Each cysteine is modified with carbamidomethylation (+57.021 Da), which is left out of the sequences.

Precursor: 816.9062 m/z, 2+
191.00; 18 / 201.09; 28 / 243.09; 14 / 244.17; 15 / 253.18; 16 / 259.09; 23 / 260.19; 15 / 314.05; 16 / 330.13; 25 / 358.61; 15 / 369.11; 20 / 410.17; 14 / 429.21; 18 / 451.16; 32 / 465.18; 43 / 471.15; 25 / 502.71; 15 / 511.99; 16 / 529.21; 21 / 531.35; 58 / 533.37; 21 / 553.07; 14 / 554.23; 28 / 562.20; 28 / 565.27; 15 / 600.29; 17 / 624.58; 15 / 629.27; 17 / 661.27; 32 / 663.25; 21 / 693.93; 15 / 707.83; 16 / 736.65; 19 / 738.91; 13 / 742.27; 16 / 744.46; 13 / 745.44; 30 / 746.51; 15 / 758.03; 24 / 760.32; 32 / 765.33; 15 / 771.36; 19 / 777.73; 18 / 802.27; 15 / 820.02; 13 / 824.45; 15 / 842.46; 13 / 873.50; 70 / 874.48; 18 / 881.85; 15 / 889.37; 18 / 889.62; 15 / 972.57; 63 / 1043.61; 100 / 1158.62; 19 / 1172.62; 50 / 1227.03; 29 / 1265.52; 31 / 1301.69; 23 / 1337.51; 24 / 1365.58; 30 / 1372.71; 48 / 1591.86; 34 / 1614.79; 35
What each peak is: 260.19 -> y2 +IK | 531.35 -> y5 +SAI | 744.46 -> y7 +NV | 873.50 -> y8 +E | 972.57 -> y9 +V | 1043.61 -> y10 +A | 1301.69 -> y12 +EE | 760.32 -> b7 | 889.37 -> b8 +E | 330.13 -> AEE internal
Likeliest peptide: EMAEEAVENVSAIIK
Chance of being right: 99%
Chemical formula: C69H117N17O26S; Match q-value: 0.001; Source protein: Archaeal Lon protease (VNG_0303G, Q9HSC3); Protein positions: 532-546; Neutral mass: 1631.798 Da

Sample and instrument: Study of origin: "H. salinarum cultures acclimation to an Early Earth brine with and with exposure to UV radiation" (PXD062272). The biological source of the sample is Halobacterium salinarum NRC-1. The study tests whether acclimation of Halobacterium salinarum to Early Earth and Mars analogue brines changes cell envelope composition and affects how well envelope proteins survive UV irradiation in brine. Cell envelope extracts from control and brine-acclimated cultures were incubated in a chaotropic brine (E2), with or without UV exposure, and their proteins were profiled by LC-MS/MS. Experimental condition: strain: NRC-1; material: cell envelope extract; extract: cell envelope proteins, tryptic digest. Proteins were digested with trypsin. Spectrometer: maXis.